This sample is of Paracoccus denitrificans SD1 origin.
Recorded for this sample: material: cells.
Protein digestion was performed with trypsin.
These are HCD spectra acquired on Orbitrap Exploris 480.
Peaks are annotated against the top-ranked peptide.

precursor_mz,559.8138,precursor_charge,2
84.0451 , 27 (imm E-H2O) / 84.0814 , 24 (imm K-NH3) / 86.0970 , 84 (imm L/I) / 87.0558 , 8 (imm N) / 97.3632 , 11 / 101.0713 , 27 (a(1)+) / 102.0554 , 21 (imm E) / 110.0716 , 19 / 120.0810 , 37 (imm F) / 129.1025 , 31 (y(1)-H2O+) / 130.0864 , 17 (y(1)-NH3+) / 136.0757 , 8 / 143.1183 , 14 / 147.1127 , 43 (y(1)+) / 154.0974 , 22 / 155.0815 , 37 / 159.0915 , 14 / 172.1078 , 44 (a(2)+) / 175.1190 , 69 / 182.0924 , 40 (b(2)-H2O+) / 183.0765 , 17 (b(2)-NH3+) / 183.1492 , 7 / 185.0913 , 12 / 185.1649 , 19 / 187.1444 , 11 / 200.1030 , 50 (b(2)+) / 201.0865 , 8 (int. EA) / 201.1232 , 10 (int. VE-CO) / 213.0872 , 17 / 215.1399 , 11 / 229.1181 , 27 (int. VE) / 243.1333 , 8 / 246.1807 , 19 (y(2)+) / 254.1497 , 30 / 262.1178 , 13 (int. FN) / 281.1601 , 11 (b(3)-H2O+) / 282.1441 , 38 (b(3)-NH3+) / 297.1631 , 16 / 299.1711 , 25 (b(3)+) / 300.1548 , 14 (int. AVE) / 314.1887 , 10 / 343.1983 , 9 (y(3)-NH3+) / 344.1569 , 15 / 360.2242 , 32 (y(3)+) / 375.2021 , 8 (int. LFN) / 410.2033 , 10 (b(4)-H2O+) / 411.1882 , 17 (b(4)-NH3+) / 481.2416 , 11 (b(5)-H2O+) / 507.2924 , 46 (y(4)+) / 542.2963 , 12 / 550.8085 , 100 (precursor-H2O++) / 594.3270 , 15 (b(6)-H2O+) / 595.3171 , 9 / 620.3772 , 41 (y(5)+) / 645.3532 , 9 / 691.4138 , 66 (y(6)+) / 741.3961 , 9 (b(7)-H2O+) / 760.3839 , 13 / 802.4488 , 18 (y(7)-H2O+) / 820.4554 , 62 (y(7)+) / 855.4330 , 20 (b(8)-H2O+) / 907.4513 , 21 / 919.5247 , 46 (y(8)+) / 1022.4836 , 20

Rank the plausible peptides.
QAVEALFNVK (99%)

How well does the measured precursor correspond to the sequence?
The calculated m/z comes out at 559.8139, for an error of -0.1 ppm.

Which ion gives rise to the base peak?
The m/z 550.8085 peak is precursor-H2O++, meaning the whole peptide after loss of water.